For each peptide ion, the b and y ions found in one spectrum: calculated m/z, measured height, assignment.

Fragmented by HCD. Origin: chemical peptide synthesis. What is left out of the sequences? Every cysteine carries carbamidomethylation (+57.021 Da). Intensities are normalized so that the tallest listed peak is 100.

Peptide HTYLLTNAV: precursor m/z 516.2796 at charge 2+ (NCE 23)
628.345, int 100 "b5"
843.436, int 92 "b7"
457.740, int 71 "b8²⁺"
914.473, int 54 "b8"
515.261, int 39 "b4"
729.393, int 36 "b6"
189.123, int 35 "y2"
118.086, int 29 "y1"
422.222, int 22 "b7²⁺"
365.200, int 13 "b6²⁺"
314.676, int 12 "b5²⁺"
404.214, int 9 "y4"
303.166, int 9 "y3"
239.114, int 6 "b2"
402.177, int 4 "b3"
517.298, int 1 "y5"
258.134, int 1 "b4²⁺"

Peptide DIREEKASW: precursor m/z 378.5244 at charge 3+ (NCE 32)
205.097, int 100 "y1"
643.305, int 80 "b5"
453.227, int 70 "y7²⁺"
421.722, int 69 "b7²⁺"
292.129, int 62 "y2"
385.219, int 55 "b3"
514.262, int 53 "b4"
771.400, int 44 "b6"
229.118, int 21 "b2"
491.261, int 19 "y4"
465.238, int 13 "b8²⁺"
509.769, int 13 "y8²⁺"

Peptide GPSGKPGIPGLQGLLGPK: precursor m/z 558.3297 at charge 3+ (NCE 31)
490.300, int 100 "y10²⁺"
694.388, int 53 "b8"
979.594, int 24 "y10"
584.377, int 22 "y6"
712.435, int 21 "y7"
882.541, int 18 "y9"
155.081, int 16 "b2"
759.954, int 11 "y16²⁺"
301.187, int 9 "y3"
427.230, int 8 "b5"
848.462, int 7 "b10"
347.698, int 7 "b8²⁺"
581.304, int 7 "b7"
396.224, int 6 "b9²⁺"
414.271, int 5 "y4"
825.519, int 5 "y8"
481.277, int 5 "b11²⁺"
424.735, int 4 "b10²⁺"
244.166, int 4 "y2"
147.113, int 4 "y1"
623.880, int 3 "y13²⁺"
1246.752, int 3 "y13"
961.547, int 3 "b11"
413.263, int 3 "y8²⁺"
242.114, int 2 "b3"
299.135, int 2 "b4"
573.817, int 2 "b13²⁺"
524.283, int 2 "b6"
356.721, int 1 "y7²⁺"
527.355, int 1 "y5"
716.438, int 1 "y15²⁺"
545.306, int 1 "b12²⁺"

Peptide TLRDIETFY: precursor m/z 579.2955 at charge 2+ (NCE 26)
829.441, int 100 "b7"
976.510, int 91 "b8"
182.081, int 65 "y1"
728.394, int 37 "b6"
329.150, int 37 "y2"
415.224, int 12 "b7²⁺"
599.351, int 9 "b5"
488.759, int 6 "b8²⁺"
943.452, int 5 "y7"
430.197, int 4 "y3"
486.267, int 2 "b4"
364.701, int 2 "b6²⁺"
371.240, int 2 "b3"
215.139, int 1 "b2"
559.240, int 1 "y4"

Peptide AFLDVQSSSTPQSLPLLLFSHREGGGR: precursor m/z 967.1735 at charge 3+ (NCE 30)
932.513, int 100 "y17²⁺"
1113.585, int 82 "y21²⁺"
219.113, int 76 "b2"
447.224, int 68 "b4"
1177.614, int 50 "y22²⁺"
1070.069, int 42 "y20²⁺"
1026.553, int 40 "y19²⁺"
719.899, int 30 "y13²⁺"
546.292, int 25 "b5"
983.037, int 23 "y18²⁺"
332.197, int 22 "b3"
1284.662, int 16 "y24²⁺"
674.351, int 11 "b6"
1227.148, int 11 "y23²⁺"
346.183, int 9 "y4"
1115.570, int 9 "y10"
819.957, int 8 "y15²⁺"
1228.655, int 8 "y11"
501.747, int 7 "y9²⁺"
761.383, int 7 "b7"
558.289, int 7 "y10²⁺"
776.441, int 5 "y14²⁺"
614.831, int 5 "y11²⁺"
883.987, int 5 "y16²⁺"
1438.791, int 4 "y13"
848.415, int 4 "b8"
1277.669, int 4 "b23²⁺"
175.119, int 4 "y1"
768.386, int 2 "y7"
428.213, int 2 "y8²⁺"

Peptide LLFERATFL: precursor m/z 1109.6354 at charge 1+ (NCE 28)
996.551, int 100 "y8"
607.356, int 58 "y5"
659.388, int 43 "b5"
978.541, int 37 "b8"
730.425, int 12 "b6"
831.472, int 10 "b7"

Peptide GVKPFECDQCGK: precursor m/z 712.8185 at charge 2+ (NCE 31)
1140.445, int 100 "y9"
634.774, int 32 "y10²⁺"
570.726, int 17 "y9²⁺"
1043.392, int 10 "y8"
896.324, int 9 "y7"
767.281, int 9 "y6"
492.223, int 7 "y4"
364.165, int 5 "y3"
607.250, int 4 "y5"
204.134, int 3 "y2"
1268.540, int 2 "y10"
382.245, int 2 "b4"
933.413, int 2 "b8"
157.097, int 2 "b2"
147.113, int 1 "y1"
658.356, int 1 "b6"
1061.472, int 1 "b9"
522.200, int 1 "y8²⁺"
1221.503, int 1 "b10"
529.313, int 1 "b5"
818.387, int 1 "b7"
1278.524, int 1 "b11"
684.308, int 1 "y11²⁺"

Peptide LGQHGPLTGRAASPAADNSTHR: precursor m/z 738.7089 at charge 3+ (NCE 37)
889.948, int 100 "y18²⁺"
861.438, int 61 "y17²⁺"
958.478, int 38 "y19²⁺"
175.119, int 26 "y1"
968.454, int 20 "y9"
614.300, int 20 "y5"
756.369, int 10 "y15²⁺"
299.171, int 8 "b3"
800.365, int 8 "y7"
1197.561, int 8 "y12"
705.845, int 7 "y14²⁺"
436.230, int 7 "b4"
1126.524, int 7 "y11"